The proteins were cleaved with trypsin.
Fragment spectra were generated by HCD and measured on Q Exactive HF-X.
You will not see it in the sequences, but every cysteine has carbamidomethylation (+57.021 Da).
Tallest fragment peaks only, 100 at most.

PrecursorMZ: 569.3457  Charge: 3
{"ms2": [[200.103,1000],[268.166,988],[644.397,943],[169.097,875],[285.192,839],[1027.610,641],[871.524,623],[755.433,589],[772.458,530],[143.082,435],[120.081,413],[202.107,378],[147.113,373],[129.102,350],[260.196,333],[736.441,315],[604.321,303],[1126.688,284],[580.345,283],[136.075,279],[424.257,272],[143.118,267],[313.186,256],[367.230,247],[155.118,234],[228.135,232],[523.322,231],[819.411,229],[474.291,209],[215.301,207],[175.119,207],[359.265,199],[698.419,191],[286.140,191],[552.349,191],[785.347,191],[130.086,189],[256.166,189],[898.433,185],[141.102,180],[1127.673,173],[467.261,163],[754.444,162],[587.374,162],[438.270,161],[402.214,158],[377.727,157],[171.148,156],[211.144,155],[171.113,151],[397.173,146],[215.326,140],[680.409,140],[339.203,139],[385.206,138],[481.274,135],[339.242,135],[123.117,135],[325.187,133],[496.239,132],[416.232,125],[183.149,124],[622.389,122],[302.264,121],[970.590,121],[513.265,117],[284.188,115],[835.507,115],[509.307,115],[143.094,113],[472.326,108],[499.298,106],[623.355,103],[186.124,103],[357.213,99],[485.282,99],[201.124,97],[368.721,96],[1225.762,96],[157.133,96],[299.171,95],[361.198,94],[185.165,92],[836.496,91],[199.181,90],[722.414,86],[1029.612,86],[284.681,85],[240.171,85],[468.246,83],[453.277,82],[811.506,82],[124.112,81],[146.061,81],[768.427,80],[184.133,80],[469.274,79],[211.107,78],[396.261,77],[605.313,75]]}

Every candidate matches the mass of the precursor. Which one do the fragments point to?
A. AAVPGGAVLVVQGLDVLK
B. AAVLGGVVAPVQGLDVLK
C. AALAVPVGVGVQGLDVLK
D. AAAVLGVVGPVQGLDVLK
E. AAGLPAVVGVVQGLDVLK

E
In terms of matched b and y ions, the counts are 14 for A, 11 for B, 14 for C, 11 for D and 19 for E.

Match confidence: 0.99
Assignments: 147.113 -> y1; 260.196 -> y2; 359.265 -> y3; 474.291 -> y4; 587.374 -> y5; 644.397 -> y6; 772.458 -> y7; 871.524 -> y8; 970.590 -> y9; 1027.610 -> y10; 1126.688 -> y11; 1225.762 -> y12; 143.082 -> b2; 200.103 -> b3; 313.186 -> b4; 481.274 -> b6; 580.345 -> b7; 736.441 -> b9; 835.507 -> b10; 129.102 -> y1-H2O; 130.086 -> y1-NH3; 285.192 -> y5-H2O^2+; 754.444 -> y7-H2O; 755.433 -> y7-NH3; 377.727 -> y7-H2O^2+; 552.349 -> a7; 141.102 -> internal PA-CO; 143.118 -> internal GL-CO; 169.097 -> internal PA; 171.113 -> internal GL; 183.149 -> internal LP-CO; 211.144 -> internal LP; 228.135 -> internal VQ; 256.166 -> internal VVG; 268.166 -> internal GLP; 286.140 -> internal GLD; 299.171 -> internal QGL; 339.203 -> internal AGLP; 385.206 -> internal GLDV; 424.257 -> internal PAVVG; 523.322 -> internal PAVVGV